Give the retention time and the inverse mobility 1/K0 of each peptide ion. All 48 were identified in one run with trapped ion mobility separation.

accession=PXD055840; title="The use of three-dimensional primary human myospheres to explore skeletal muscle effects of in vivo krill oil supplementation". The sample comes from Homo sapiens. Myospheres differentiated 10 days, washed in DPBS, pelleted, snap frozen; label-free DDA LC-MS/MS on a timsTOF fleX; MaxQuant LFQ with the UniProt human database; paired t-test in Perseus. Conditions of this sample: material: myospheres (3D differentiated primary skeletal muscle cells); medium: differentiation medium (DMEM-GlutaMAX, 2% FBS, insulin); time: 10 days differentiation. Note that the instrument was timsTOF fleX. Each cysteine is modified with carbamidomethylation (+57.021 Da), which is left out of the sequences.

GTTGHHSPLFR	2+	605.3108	8.4	0.892
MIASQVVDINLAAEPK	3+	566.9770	32.4	0.861
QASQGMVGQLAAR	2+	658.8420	18.4	0.927
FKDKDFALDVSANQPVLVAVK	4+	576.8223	30.4	0.868
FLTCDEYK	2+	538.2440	17.1	0.858
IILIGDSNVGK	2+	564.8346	28.6	0.878
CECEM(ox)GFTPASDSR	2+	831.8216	13.1	0.984
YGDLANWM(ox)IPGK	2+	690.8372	30.4	0.933
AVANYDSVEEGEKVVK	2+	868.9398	17.5	1.132
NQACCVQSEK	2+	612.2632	5.5	0.877
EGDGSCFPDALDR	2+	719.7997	23.2	0.952
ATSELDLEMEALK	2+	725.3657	31.6	0.976
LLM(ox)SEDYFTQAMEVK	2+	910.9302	33.3	1.116
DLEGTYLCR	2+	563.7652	22.4	0.861
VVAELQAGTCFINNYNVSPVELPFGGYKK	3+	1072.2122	37.3	1.114
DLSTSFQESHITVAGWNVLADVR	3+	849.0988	39.6	1.054
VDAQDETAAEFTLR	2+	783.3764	26.1	0.996
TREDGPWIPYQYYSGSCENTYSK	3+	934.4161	29.1	0.957
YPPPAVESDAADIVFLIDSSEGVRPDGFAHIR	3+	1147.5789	41.9	1.238
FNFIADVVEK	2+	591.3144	34.3	0.872
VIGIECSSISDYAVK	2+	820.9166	28.8	1.028
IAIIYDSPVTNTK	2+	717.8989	26.6	0.964
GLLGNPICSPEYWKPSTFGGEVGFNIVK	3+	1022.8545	38.7	1.044
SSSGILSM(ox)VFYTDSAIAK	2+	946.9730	36.0	1.127
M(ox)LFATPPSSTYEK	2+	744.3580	23.2	0.973
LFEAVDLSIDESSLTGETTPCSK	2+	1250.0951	36.0	1.264
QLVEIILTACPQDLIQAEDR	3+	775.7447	41.2	0.890
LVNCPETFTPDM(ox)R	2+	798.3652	20.4	1.004
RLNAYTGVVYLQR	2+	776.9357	23.6	1.018
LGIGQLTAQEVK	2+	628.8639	26.1	0.945
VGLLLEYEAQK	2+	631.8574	30.0	0.927
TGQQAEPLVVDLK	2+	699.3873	26.5	0.967
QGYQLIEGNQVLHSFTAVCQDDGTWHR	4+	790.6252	33.4	0.994
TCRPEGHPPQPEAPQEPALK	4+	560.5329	13.2	0.859
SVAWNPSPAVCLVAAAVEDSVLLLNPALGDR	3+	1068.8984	42.2	1.246
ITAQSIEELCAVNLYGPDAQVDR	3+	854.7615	35.4	0.981
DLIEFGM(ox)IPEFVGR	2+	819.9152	40.9	1.041
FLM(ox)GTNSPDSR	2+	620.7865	12.6	0.883
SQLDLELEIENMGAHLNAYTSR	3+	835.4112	39.7	0.938
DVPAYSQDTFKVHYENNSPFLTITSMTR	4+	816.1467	34.6	1.050
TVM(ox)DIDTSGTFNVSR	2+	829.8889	22.8	1.021
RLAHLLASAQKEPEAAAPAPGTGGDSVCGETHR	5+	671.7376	15.8	0.958
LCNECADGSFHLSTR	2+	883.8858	18.1	1.048
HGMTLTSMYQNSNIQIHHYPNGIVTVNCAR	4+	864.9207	27.7	1.004
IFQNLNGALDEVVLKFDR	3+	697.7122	40.3	0.909
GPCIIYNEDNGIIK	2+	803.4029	26.9	1.046
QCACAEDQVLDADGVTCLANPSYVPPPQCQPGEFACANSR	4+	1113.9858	33.5	1.137
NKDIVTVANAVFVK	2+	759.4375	28.6	1.008